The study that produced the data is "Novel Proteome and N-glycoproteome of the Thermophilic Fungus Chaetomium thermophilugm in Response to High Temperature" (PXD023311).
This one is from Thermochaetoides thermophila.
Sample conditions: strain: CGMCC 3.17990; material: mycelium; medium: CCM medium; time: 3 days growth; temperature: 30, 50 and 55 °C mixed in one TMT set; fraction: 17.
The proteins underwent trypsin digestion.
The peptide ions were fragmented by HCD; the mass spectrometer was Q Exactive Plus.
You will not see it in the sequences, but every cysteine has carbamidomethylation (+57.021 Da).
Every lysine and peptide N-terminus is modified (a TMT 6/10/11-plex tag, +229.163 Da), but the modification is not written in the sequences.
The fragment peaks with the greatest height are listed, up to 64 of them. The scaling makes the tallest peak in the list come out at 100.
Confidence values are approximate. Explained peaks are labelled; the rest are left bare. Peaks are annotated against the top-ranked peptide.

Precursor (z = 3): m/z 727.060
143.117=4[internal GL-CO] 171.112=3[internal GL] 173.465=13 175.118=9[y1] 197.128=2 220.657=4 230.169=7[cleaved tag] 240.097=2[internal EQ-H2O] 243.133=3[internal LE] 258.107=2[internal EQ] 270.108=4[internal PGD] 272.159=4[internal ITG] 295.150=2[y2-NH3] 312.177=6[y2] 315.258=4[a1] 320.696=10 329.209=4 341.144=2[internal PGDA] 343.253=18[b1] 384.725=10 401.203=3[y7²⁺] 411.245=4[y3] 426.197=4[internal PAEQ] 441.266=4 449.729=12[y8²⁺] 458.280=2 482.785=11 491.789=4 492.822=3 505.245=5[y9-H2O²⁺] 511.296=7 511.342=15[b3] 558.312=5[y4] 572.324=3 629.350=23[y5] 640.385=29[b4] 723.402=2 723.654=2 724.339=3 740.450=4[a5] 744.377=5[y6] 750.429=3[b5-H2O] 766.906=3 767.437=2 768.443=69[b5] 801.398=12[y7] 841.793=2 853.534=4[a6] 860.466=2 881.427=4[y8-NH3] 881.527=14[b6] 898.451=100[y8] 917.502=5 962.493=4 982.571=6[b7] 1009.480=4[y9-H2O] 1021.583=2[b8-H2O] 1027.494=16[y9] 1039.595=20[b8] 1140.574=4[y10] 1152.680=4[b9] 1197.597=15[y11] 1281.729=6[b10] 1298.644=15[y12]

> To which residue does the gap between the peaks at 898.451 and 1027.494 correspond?
The match is glutamate (E): gap 129.043, residue mass 129.043.

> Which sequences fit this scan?
1. IPAEQITGLEPGDAFVHR	high, 99%